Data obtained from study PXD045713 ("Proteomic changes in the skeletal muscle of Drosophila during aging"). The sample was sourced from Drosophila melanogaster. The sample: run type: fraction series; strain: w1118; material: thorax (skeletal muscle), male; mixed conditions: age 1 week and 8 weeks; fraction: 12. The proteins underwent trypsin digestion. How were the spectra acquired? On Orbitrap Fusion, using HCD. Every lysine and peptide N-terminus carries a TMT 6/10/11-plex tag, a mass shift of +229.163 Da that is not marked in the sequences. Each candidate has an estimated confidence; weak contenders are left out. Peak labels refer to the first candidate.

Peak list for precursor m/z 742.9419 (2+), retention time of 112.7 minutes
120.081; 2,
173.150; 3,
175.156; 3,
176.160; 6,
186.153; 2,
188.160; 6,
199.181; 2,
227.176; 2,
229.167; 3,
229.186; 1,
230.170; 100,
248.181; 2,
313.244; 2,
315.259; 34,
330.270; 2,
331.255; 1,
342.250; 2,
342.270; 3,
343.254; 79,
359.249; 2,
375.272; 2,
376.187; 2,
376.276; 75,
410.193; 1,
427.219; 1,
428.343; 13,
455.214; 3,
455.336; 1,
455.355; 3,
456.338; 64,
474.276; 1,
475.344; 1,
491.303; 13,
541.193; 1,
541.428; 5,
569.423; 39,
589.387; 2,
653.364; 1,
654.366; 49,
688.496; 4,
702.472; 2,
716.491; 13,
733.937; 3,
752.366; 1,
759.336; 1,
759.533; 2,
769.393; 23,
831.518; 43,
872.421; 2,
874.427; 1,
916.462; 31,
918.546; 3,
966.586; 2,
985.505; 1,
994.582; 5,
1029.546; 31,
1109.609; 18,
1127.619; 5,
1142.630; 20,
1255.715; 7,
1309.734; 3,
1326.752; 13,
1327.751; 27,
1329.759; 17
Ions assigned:
y(1) +K	376.276
y(2) +D	491.303
y(3) +Y	654.366
y(4) +D	769.393
y(5) +F	916.462
y(6) +L	1029.546
y(7) +I	1142.630
b(1) +L	343.254
b(2) +I	456.338
b(3) +L	569.423
b(4) +F	716.491
b(5) +D	831.518
b(6) +Y	994.582
b(7) +D	1109.609
y(1)-NH3	359.249
y(2)-NH3	474.276
y(4)-NH3	752.366
a(1)	315.259
a(2)	428.343
a(3)	541.428
a(4)	688.496
a(6)	966.586
prec-H2O²⁺	733.937
int. IL-CO	199.181
int. IL	227.176
int. LFD	376.187
int. FDYD	541.193
immonium F	120.081
whole tag	230.170
Proposed peptide: LILFDYDK
Estimated confidence: firm, 99%
Modifications: only the fixed ones
Molecular formula: C66[13C]8H115N11[15N]2O18
Mass error: +0.0 ppm
Bonds covered: 7 of 7
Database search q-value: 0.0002
Order taken from the database: none